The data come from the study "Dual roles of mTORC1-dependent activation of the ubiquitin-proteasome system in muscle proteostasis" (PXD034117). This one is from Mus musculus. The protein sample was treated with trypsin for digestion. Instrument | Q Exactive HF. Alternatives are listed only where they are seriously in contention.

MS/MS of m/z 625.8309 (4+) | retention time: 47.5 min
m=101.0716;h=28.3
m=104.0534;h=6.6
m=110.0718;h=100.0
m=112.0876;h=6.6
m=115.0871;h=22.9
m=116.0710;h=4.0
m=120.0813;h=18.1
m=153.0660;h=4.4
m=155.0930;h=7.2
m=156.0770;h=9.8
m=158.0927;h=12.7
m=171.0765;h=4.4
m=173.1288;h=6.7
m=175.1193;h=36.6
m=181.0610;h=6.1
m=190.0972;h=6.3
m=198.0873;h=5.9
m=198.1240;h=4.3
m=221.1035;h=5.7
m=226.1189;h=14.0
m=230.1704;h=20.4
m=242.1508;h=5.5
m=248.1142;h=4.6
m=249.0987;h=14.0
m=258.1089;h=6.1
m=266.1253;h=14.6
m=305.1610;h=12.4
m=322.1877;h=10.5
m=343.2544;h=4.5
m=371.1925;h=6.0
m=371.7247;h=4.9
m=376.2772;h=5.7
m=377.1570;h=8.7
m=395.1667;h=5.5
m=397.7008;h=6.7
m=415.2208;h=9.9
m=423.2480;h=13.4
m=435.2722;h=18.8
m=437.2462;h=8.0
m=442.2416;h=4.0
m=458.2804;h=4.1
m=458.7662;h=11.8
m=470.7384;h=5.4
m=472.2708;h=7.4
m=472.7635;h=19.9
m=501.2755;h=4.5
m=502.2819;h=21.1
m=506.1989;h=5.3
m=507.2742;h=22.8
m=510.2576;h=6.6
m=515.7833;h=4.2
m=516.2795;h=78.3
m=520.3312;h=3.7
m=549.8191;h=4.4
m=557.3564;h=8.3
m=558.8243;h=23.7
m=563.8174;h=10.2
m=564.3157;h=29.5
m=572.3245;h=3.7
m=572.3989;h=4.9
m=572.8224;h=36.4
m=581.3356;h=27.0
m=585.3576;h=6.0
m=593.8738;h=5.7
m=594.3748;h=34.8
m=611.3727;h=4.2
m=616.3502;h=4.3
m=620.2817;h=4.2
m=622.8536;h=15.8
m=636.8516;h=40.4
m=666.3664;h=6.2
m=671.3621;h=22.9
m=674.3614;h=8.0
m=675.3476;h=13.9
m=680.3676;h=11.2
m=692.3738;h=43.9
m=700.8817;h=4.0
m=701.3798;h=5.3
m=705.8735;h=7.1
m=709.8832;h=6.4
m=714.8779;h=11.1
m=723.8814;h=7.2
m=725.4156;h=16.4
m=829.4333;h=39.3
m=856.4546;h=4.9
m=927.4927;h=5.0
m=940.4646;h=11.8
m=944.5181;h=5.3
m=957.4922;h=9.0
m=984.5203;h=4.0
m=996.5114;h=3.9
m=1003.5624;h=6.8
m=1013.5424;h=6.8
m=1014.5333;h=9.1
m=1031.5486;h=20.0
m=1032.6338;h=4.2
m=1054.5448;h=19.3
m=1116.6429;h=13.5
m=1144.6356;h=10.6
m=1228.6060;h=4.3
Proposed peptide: [+229.1629]-IRENMASLQSSPQHQELFR - 99%
Modifications: a TMT 6/10/11-plex tag on the N-terminus; Precursor mass error: +3.6 ppm; Matched intensity: 71%; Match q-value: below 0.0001; Protein's organism: Mus musculus; Observed mass: 2499.294 Da; Residues the ladder does not order: R2-N4
Peak identities: y1 175.1193, y2 322.1877, y3 435.2722, y4 564.3157, y5 692.3738, y6 829.4333, y6(2+) 415.2208, y7 957.4922, y8 1054.5448, y10 1228.6060, b1 343.2544, b4(2+) 371.7247, b5(2+) 437.2462, b6 944.5181, b6(2+) 472.7635, b7 1031.5486, b7(2+) 516.2795, b8 1144.6356, b8(2+) 572.8224, b9(2+) 636.8516, b10(2+) 680.3676, b11(2+) 723.8814, y1-NH3 158.0927, y2-NH3 305.1610, y5-H2O 674.3614, y5-NH3 675.3476, y7-NH3 940.4646, y7-NH3(2+) 470.7384, b3-NH3 611.3727, b4-NH3 725.4156, b5-NH3 856.4546, b6-NH3 927.4927, b7-H2O 1013.5424, b7-NH3 1014.5333, b7-H2O(2+) 507.2742, b8-H2O(2+) 563.8174, b10-H2O(2+) 671.3621, b11-H2O(2+) 714.8779, a7 1003.5624, a8 1116.6429, int. PQ-CO 198.1240, int. PQ 226.1189, int. LQ 242.1508, int. QE 258.1089, int. QH 266.1253, int. QEL 371.1925, int. HQE-H2O 377.1570, int. HQE 395.1667, int. PQHQE 620.2817, imm(Q) 101.0716, imm(M) 104.0534, imm(H) 110.0718, imm(R-NH3) 112.0876, imm(F) 120.0813, intact tag 230.1704